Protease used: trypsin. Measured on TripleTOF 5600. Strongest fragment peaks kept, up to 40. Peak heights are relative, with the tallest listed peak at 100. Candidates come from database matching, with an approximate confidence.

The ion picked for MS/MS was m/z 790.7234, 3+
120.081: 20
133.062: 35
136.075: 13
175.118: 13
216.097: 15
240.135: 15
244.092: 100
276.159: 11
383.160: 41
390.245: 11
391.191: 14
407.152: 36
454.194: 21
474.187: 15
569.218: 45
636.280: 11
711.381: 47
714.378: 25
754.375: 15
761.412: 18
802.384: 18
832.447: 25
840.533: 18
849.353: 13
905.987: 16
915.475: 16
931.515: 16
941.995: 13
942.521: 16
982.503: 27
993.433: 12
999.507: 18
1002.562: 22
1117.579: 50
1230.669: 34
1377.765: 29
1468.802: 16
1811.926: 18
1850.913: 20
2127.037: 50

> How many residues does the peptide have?
20 amino acid residues.

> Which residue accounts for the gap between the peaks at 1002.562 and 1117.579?
Measured gap 115.017 versus residue mass 115.027: a match to aspartate (D).

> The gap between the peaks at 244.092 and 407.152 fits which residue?
The match is tyrosine (Y): gap 163.060, residue mass 163.063.

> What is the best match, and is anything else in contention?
{"DQYLNTEEFIDAVAEELKSR": "very high"}

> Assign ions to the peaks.
120.081 F immonium
136.075 Y immonium
175.118 y1
216.097 a2
244.092 b2
390.245 y3
407.152 b3
761.412 y6
832.447 y7
931.515 y8
982.503 y17 2+
993.433 b8
1002.562 y9
1117.579 y10
1230.669 y11
1850.913 y16
2127.037 y18